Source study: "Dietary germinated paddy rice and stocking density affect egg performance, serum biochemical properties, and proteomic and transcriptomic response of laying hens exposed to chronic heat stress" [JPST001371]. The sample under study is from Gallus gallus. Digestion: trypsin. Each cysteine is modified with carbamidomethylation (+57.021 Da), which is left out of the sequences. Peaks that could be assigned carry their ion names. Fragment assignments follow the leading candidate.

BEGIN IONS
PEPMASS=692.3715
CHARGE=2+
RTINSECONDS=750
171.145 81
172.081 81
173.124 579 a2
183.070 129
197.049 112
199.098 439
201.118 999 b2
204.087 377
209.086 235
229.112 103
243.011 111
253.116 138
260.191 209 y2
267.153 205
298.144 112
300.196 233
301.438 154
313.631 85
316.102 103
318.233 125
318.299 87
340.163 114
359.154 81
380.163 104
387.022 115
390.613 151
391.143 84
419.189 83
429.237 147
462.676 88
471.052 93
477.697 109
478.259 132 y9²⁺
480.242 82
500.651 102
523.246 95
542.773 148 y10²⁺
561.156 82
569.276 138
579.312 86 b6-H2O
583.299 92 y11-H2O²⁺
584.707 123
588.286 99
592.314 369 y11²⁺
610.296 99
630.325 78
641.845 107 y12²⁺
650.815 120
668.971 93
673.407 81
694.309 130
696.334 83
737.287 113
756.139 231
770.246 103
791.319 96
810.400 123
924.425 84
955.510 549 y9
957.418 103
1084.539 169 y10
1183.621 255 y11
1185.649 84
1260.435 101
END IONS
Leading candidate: TVVEPADRNAAIK (very likely)
Mods: none
Calculated mass: 1382.7518 Da
Mass error: -16.8 ppm
Explained intensity: 36%
Precursor neutral mass: 1382.728 Da
Order taken from the database: P5-A11, I12-K13